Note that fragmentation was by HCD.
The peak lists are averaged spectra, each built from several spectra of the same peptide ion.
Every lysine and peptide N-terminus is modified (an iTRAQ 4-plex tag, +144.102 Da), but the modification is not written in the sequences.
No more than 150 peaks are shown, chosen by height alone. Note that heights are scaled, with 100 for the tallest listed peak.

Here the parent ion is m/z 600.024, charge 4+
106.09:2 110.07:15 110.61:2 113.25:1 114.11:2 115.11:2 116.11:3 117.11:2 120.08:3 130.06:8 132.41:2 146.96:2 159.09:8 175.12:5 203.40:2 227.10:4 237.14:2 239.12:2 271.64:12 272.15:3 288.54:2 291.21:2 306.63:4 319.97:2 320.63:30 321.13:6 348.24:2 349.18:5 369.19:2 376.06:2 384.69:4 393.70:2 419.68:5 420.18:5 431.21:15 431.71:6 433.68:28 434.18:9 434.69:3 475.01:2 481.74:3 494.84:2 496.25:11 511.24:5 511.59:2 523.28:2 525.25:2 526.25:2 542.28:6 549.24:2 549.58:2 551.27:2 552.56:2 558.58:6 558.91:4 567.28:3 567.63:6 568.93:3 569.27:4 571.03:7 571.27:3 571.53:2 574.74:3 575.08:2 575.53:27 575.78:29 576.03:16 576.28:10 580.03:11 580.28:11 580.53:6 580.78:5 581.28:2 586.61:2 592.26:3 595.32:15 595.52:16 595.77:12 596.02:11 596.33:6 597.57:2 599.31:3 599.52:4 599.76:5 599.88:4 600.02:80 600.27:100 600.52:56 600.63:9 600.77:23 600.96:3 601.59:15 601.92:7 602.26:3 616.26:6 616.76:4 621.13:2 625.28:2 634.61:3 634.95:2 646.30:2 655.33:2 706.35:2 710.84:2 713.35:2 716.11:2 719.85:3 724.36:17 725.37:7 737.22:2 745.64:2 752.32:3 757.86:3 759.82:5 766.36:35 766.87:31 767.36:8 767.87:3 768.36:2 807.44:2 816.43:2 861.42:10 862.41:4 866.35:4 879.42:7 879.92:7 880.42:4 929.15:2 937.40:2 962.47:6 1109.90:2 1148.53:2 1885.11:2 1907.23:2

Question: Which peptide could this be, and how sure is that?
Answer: GDRS[+79.9663]PEPGQTWTHEVFSSR
Probability: 0.99

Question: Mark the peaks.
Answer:
* 110.07 = H immonium
* 114.11 = reporter
* 115.11 = reporter
* 116.11 = reporter
* 117.11 = reporter
* 120.08 = F immonium
* 159.09 = W immonium
* 175.12 = y1
* 227.10 = PE internal
* 237.14 = b3^2
* 239.12 = TH internal
* 271.64 = b4-H3PO4^2
* 272.15 = b4-H3PO4^2 M+1
* 320.63 = b4^2
* 321.13 = b4^2 M+1
* 349.18 = y3
* 384.69 = b6-H3PO4^2
* 431.21 = y7^2
* 431.71 = y7^2 M+1
* 433.68 = b6^2
* 434.18 = b6^2 M+1
* 434.69 = b6^2 M+2
* 481.74 = y8^2
* 496.25 = y4
* 511.24 = y13^3
* 542.28 = b4-H3PO4
* 558.58 = b13^3
* 558.91 = b13^3 M+1
* 574.74 = b9^2
* 575.53 = prec-H3PO4^4
* 575.78 = prec-H3PO4^4 M+1
* 576.03 = prec-H3PO4^4 M+2
* 576.28 = prec-H3PO4^4 M+3
* 586.61 = y15^3
* 595.32 = y5
* 595.52 = prec-H2O^4
* 595.77 = prec-NH3^4
* 596.02 = prec-NH3^4 M+1
* 600.02 = prec^4
* 600.27 = prec^4 M+1
* 600.52 = prec^4 M+2
* 600.77 = prec^4 M+3
* 616.26 = b10-H2O^2
* 616.76 = b10-H2O^2 M+1
* 625.28 = b10^2
* 634.61 = b15^3
* 634.95 = b15^3 M+1
* 706.35 = y6-H2O
* 719.85 = b12-H3PO4^2
* 724.36 = y6
* 725.37 = y6 M+1
* 757.86 = y13-NH3^2
* 759.82 = b12-H2O^2
* 766.36 = y13^2
* 766.87 = y13^2 M+1
* 767.36 = y13^2 M+2
* 767.87 = y13^2 M+3
* 861.42 = y7
* 866.35 = b6
* 879.42 = y15^2
* 879.92 = y15^2 M+1
* 880.42 = y15^2 M+2
* 962.47 = y8
* 1148.53 = y9

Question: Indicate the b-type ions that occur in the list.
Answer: b3, b4, b6, b9, b10, b13 and b15.

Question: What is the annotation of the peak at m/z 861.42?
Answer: Peak at m/z 861.42, assigned y7: the last 7 residues (HEVFSSR), charge 1+.